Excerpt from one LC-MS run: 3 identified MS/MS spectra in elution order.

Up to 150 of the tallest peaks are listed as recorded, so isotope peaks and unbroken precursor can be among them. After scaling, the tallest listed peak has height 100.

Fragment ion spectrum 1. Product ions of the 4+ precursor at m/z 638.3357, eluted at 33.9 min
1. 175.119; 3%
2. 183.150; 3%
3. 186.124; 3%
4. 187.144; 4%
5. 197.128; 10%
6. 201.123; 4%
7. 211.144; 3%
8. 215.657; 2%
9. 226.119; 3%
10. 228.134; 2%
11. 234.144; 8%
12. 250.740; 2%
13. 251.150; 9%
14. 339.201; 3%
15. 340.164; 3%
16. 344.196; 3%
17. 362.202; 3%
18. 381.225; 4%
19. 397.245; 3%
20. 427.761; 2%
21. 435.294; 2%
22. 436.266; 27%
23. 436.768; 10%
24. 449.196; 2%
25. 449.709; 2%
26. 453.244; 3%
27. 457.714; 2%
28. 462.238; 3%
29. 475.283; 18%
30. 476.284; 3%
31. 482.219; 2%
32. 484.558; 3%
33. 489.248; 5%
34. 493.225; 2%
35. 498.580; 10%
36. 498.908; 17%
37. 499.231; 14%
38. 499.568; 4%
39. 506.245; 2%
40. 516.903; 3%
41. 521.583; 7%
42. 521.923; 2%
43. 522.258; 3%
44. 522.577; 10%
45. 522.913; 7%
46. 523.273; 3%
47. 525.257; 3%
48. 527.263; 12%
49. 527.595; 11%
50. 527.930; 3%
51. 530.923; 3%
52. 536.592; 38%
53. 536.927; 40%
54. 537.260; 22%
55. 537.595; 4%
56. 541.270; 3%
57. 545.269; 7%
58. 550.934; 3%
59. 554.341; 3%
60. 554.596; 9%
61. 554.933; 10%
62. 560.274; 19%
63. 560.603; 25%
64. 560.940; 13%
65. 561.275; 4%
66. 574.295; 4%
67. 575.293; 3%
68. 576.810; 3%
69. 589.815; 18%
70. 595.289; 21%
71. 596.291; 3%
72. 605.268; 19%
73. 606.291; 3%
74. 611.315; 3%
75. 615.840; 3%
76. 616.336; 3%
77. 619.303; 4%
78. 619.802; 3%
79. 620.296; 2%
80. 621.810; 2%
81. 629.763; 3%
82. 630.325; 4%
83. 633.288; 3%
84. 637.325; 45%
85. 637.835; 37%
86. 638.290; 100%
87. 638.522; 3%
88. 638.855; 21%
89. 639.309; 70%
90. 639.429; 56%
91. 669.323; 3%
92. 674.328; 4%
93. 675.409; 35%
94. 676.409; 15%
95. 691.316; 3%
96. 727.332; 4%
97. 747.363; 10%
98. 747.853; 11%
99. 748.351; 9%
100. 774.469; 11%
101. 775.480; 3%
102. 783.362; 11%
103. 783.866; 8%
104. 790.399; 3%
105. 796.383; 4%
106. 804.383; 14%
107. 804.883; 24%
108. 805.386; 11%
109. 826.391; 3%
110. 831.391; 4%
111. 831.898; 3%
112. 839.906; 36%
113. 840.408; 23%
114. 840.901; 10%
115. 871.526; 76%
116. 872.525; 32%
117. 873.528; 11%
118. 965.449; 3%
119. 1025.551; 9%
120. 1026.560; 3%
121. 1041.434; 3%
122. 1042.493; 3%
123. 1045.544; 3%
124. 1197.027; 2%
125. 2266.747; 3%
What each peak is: a2 at 183.15; int(PV) at 197.13; int(VT) at 201.12; b2 at 211.14; int(PQ) at 226.12; y2 at 234.14; b3 at 339.20; y3-H2O at 344.20; y3 at 362.20; int(PVTV) at 397.25; y8(2+) at 436.27; y8(2+) iso1 at 436.77; b4 at 453.24; y4 at 475.28; y4 iso1 at 476.28; b13(3+) at 498.58; b14(3+) at 536.59; b14(3+) iso1 at 536.93; b14(3+) iso2 at 537.26; b14(3+) iso3 at 537.60; b15(3+) at 560.27; b11(2+) at 619.30; b11(2+) iso1 at 619.80; b6-NH3 at 620.30; b12-H2O(2+) at 674.33; y6 at 675.41; y6 iso1 at 676.41; b13(2+) at 747.36; y7 at 774.47; b14(2+) at 804.38; b14(2+) iso1 at 804.88; b14(2+) iso2 at 805.39; b15-NH3(2+) at 831.39; b15-NH3(2+) iso1 at 831.90; b15(2+) at 839.91; b15(2+) iso1 at 840.41; y8 at 871.53; y8 iso1 at 872.53; y8 iso2 at 873.53
Proposed peptide: IPQNPSPHTHQQQNAPVTVIQSK isolated at M+1
Confidence: 0.90
Backbone bonds with an ion: 12 of 22; Neutral mass: 2549.314 Da (M+1 peak)

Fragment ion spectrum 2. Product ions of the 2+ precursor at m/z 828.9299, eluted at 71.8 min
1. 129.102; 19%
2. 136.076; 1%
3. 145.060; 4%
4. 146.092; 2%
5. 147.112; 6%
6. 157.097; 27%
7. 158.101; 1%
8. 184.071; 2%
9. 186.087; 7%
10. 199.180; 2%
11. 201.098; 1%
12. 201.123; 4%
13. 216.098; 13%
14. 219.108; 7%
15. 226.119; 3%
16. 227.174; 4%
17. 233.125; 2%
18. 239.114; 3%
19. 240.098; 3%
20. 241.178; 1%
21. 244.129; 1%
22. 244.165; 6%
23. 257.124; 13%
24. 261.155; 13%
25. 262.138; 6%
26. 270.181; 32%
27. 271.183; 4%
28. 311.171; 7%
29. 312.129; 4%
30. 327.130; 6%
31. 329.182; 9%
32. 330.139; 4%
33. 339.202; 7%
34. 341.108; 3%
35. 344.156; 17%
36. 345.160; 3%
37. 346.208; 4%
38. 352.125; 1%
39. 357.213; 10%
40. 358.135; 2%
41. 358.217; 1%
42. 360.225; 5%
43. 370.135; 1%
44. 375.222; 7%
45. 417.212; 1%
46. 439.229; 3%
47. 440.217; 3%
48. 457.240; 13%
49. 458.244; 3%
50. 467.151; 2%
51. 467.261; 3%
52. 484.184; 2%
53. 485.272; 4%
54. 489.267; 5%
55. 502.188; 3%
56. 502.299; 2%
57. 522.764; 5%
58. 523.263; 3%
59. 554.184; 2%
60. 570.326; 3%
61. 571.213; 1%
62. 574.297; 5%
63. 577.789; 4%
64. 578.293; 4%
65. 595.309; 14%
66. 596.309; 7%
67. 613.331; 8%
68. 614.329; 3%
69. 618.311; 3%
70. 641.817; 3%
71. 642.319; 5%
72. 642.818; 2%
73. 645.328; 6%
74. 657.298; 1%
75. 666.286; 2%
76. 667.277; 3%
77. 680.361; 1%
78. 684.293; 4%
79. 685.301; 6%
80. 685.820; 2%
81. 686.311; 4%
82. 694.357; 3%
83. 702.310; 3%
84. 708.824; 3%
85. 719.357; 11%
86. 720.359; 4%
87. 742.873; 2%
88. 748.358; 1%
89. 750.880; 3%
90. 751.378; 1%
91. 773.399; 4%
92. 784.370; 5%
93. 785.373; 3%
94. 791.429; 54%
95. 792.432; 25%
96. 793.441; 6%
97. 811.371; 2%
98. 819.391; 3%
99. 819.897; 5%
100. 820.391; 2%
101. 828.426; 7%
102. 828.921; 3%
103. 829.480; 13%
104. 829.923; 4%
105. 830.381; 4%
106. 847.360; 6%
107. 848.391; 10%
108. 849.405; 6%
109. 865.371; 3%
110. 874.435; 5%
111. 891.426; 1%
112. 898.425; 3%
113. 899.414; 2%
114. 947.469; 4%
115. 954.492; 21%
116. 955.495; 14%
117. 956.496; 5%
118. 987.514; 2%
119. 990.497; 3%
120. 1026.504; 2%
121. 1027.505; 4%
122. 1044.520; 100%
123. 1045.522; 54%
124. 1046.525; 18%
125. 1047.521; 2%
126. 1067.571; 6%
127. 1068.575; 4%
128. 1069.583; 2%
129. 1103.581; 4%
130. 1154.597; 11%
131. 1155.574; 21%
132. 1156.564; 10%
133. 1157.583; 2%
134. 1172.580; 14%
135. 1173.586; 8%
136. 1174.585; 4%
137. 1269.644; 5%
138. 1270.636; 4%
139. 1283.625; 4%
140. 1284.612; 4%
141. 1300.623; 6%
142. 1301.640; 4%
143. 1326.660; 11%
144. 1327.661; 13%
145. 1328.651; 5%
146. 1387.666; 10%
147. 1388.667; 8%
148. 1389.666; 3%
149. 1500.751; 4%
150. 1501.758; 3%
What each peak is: a1 at 129.10; y1 at 147.11; b1 at 157.10; b1 iso1 at 158.10; int(LS) at 201.12; int(SQ) at 216.10; int(QP) at 226.12; y2-NH3 at 244.13; int(QQ) at 257.12; y2 at 261.16; b2 at 270.18; b2 iso1 at 271.18; int(LSQ-H2O) at 311.17; int(LSQ) at 329.18; b3-H2O at 339.20; int(SQQ) at 344.16; int(SQQ) iso1 at 345.16; b3 at 357.21; b3 iso1 at 358.22; y3 at 360.23; int(LSQQ) at 457.24; int(LSQQ) iso1 at 458.24; b4-H2O at 467.26; b4 at 485.27; y4 at 489.27; y9(2+) at 522.76; y9(2+) iso1 at 523.26; y10-H2O(2+) at 577.79; y10-H2O(2+) iso1 at 578.29; b5 at 613.33; b5 iso1 at 614.33; y5 at 618.31; y11-H2O(2+) at 641.82; y11-H2O(2+) iso1 at 642.32; y11-H2O(2+) iso2 at 642.82; int(PVETEE) at 685.30; y12-NH3(2+) at 685.82; y6 at 719.36; y6 iso1 at 720.36; y13(2+) at 750.88; y13(2+) iso1 at 751.38; precursor(2+) at 828.92; y7 at 848.39; y8 at 947.47; y9-H2O at 1026.50; y9 at 1044.52; y9 iso1 at 1045.52; y9 iso2 at 1046.53; y9 iso3 at 1047.52; y10 at 1172.58; y10 iso1 at 1173.59; y10 iso2 at 1174.59; y12 at 1387.67; y12 iso1 at 1388.67; y12 iso2 at 1389.67; y13 at 1500.75; y13 iso1 at 1501.76
Proposed peptide: (+43.01)-ILSQQPVETEEVNK
Confidence: 0.99
Backbone bonds with an ion: 13 of 13; Neutral mass: 1655.845 Da

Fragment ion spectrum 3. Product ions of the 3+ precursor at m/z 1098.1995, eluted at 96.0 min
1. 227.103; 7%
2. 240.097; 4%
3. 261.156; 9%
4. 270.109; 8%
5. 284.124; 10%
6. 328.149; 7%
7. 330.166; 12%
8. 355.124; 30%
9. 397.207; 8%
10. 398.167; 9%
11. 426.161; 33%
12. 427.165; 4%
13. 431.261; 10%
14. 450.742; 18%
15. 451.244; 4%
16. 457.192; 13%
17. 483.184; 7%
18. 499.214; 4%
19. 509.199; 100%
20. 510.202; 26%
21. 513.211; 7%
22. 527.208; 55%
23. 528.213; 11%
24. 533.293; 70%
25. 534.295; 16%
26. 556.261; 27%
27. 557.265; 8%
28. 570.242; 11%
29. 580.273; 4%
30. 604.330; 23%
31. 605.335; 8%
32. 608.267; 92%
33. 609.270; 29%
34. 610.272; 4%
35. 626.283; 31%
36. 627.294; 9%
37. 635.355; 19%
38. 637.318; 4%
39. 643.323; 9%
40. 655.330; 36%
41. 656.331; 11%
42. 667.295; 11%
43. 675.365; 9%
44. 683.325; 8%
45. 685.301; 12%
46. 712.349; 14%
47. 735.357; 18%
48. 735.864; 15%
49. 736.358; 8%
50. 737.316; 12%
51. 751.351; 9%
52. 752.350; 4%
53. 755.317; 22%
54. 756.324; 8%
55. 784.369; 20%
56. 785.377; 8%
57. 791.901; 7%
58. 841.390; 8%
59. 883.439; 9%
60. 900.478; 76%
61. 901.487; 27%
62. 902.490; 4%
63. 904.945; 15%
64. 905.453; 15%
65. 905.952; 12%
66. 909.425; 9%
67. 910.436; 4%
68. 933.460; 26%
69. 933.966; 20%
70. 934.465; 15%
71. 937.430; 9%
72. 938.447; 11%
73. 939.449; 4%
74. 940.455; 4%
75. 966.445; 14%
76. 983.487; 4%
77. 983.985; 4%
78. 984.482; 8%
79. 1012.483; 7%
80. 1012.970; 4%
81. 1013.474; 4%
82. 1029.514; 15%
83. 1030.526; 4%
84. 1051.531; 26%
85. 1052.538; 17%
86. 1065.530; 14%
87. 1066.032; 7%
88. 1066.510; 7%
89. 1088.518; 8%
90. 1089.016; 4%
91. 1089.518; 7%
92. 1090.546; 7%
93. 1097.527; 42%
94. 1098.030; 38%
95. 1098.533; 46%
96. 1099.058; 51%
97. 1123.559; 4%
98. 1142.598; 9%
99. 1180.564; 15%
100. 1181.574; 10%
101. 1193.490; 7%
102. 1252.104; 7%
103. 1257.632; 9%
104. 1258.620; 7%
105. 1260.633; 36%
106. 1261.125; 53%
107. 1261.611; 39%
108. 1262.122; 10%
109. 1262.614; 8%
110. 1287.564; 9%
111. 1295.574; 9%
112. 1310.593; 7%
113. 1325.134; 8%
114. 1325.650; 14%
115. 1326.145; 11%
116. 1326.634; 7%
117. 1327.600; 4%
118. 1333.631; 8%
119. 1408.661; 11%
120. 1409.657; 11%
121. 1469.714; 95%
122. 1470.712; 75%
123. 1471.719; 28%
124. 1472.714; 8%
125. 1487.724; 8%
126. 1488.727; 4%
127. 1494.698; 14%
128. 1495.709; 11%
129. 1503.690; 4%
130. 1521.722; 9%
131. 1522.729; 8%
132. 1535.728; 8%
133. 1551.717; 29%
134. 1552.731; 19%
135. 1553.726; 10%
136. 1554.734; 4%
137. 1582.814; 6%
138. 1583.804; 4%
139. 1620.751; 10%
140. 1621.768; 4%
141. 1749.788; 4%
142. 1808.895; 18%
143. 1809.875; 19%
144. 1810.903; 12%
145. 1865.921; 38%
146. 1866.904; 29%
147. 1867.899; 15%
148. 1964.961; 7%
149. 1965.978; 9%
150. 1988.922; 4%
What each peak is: int(EP) at 227.10; b2-NH3 at 240.10; int(GPE) at 284.12; int(PET) at 328.15; int(TVE) at 330.17; b3-NH3 at 355.12; int(GPEL) at 397.21; b4-NH3 at 426.16; b4-NH3 iso1 at 427.17; y9(2+) at 450.74; y9(2+) iso1 at 451.24; int(EPET) at 457.19; b5-NH3 at 527.21; b5-NH3 iso1 at 528.21; y5 at 533.29; y5 iso1 at 534.30; int(PETEV) at 556.26; int(PETEV) iso1 at 557.27; int(PDDLE) at 570.24; y6 at 604.33; y6 iso1 at 605.34; b6-NH3 at 626.28; int(PETEVV) at 655.33; int(PETEVV) iso1 at 656.33; int(PELPDD) at 667.30; y7 at 675.37; y14(2+) at 735.36; y14(2+) iso1 at 735.86; b7-NH3 at 755.32; b7-NH3 iso1 at 756.32; y15(2+) at 791.90; y9-NH3 at 883.44; y9 at 900.48; y9 iso1 at 901.49; y9 iso2 at 902.49; y17(2+) at 904.95; y17(2+) iso1 at 905.45; y17(2+) iso2 at 905.95; y18(2+) at 933.46; y18(2+) iso1 at 933.97; y18(2+) iso2 at 934.47; y10-NH3 at 1012.48; y10 at 1029.51; y10 iso1 at 1030.53; y21-NH3(2+) at 1088.52; y21-NH3(2+) iso1 at 1089.02; y21-NH3(2+) iso2 at 1089.52; y11 at 1142.60; y24-NH3(2+) at 1252.10; y12 at 1257.63; y24(2+) at 1260.63; y24(2+) iso1 at 1261.13; b12-NH3 at 1310.59; y25(2+) at 1325.13; b12 at 1327.60; b13-H2O at 1408.66; b13-H2O iso1 at 1409.66; y14 at 1469.71; y14 iso1 at 1470.71; y14 iso2 at 1471.72; y14 iso3 at 1472.71; y15 at 1582.81; y15 iso1 at 1583.80; y17 at 1808.90; y18 at 1865.92; y19 at 1964.96; y19 iso1 at 1965.98
Proposed peptide: QQDATVEPETEVVGPELPDDLEPQAAPTSTK isolated at M+1
Confidence: 0.90
Backbone bonds with an ion: 14 of 30; Neutral mass: 3291.577 Da (M+1 peak)

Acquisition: Derived from Homo sapiens. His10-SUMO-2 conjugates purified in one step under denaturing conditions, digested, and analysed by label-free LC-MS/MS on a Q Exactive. Proteins were digested with trypsin. Fragmentation | HCD.